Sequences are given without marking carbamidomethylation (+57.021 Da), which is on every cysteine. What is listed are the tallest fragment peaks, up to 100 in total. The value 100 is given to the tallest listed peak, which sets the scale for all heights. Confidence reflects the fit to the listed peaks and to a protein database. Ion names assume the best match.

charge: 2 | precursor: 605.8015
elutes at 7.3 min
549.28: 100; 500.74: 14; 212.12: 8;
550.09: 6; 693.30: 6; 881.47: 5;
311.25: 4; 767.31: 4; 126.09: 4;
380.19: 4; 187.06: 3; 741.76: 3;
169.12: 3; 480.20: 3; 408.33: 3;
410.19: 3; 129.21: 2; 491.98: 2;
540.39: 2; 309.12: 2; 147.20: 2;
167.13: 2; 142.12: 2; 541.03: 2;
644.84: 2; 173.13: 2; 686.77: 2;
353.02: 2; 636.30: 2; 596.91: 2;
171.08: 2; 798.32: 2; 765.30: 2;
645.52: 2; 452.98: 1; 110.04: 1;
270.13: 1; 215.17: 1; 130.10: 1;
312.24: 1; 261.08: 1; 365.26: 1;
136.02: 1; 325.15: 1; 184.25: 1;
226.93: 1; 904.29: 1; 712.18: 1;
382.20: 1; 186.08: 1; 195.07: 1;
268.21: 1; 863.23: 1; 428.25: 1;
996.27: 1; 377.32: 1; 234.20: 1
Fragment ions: 549.28: y10++ | 693.30: y6-NH3 | 881.47: y8 | 767.31: y7 | 187.06: a2 | 480.20: y4 | 129.21: y1-H2O | 540.39: y10-H2O++ | 147.20: y1
Match: LTDNGTEFSVK (prob. 90%)
Elemental formula: C52H83N13O20; Calculated monoisotopic mass: 1209.5877 Da; Mass error: +0.6 ppm; Intensity explained: 54%; Bond coverage: 5 of 10

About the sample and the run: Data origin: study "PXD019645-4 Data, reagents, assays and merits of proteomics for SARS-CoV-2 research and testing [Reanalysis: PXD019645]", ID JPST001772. The proteins underwent trypsin digestion. The instrument in this experiment was Orbitrap Fusion Lumos. Fragment m/z values are accurate only to about 0.5.